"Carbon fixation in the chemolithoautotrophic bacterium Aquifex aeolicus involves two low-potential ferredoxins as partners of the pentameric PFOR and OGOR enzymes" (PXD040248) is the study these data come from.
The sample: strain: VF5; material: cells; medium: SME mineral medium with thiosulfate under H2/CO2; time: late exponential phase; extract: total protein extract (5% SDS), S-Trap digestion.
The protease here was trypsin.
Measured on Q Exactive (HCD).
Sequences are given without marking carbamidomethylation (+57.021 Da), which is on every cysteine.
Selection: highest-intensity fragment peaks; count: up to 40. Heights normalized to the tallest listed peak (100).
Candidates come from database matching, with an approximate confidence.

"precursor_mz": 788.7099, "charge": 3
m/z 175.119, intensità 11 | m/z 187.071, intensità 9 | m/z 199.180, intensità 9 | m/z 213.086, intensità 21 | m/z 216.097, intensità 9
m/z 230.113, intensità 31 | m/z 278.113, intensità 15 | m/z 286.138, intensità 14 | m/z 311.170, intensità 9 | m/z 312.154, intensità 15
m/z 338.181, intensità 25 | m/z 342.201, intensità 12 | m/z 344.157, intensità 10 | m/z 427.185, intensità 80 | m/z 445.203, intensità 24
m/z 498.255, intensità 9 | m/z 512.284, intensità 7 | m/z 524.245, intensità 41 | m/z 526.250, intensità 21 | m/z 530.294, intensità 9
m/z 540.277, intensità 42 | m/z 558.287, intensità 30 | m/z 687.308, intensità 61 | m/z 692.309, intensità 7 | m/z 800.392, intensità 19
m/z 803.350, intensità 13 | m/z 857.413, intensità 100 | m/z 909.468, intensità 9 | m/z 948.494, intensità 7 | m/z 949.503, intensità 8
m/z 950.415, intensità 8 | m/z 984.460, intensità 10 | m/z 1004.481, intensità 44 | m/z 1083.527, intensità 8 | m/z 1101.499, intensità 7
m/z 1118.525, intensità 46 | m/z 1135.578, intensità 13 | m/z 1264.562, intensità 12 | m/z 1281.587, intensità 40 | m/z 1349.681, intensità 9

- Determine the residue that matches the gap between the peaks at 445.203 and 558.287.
  The gap equals 113.084 and corresponds to leucine or isoleucine (L/I), which has a residue mass of 113.084.

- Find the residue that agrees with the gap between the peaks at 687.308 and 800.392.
  It works out to 113.084, which fits leucine or isoleucine (L/I) (residue mass 113.084).

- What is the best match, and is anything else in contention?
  {"TQNTIPDVDVYNFGLYGEYR": "confident"}

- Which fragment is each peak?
  y1 (175.119); int. GE (187.071); b2-NH3 (213.086); int. NT (216.097); b2 (230.113); int. YN (278.113); int. PDV (312.154); y2 (338.181); b3 (344.157); b4 (445.203); y4 (524.245); int. PDVDV (526.250); a5 (530.294); b5-H2O (540.277); b5 (558.287); y5 (687.308); y6 (800.392); y7 (857.413); b9 (984.460); y8 (1004.481); b10 (1083.527); y9-NH3 (1101.499); y9 (1118.525); y10-NH3 (1264.562); y10 (1281.587)